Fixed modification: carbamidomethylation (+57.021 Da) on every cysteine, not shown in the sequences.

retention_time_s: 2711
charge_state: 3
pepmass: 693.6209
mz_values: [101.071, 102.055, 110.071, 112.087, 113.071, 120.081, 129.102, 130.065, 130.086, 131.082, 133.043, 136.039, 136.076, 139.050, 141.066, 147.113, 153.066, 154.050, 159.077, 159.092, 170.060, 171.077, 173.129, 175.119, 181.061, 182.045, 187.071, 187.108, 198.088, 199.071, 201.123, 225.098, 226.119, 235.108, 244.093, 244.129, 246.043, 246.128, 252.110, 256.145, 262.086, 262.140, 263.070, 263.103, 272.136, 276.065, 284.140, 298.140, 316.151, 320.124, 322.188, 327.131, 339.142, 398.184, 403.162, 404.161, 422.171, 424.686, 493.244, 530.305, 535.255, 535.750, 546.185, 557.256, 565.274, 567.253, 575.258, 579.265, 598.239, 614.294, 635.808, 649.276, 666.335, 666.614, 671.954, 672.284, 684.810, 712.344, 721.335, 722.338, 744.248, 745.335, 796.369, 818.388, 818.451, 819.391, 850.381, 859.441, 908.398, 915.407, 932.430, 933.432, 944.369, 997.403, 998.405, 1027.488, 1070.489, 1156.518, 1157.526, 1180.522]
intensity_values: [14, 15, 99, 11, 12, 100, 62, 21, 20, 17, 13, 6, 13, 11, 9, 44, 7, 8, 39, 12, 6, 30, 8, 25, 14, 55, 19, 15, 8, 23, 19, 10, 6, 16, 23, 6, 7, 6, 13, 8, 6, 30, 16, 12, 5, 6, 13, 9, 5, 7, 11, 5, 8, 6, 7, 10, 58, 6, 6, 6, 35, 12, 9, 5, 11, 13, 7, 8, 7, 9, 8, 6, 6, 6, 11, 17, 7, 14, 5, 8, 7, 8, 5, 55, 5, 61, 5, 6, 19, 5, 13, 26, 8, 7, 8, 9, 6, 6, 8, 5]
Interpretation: DMQDGFDISHN(+0.98)PWICDK
Match confidence: long shot, 25%
Also possible: DMQ(+0.98)DGFDISHNPWICDK (long shot, 15%); DMQDGFDISHNPWICDK at M+1 (long shot, 5%)
Peak assignments, taking the likeliest candidate:
101.071	immonium Q
110.071	immonium H
120.081	immonium F
129.102	y1-H2O
130.086	y1-NH3
133.043	immonium C(cam)
147.113	y1
159.092	immonium W
244.129	y2-H2O
262.140	y2
298.140	internal DIS-H2O
316.151	internal DIS
320.124	internal DGF
404.161	y3-H2O
422.171	y3
535.255	y4
557.256	internal PWIC
579.265	y9 2+
635.808	y10 2+
672.284	internal PWICD
684.810	y11-NH3 2+
721.335	y5
818.388	y6
908.398	y15-NH3 2+
915.407	y7-H2O
1070.489	y8

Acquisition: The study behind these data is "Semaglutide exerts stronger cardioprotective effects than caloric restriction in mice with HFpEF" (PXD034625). The sample was prepared from Mus musculus. Recorded for this sample: material: blood plasma. Digestion of the proteins employed trypsin. Precursor fragmentation: HCD.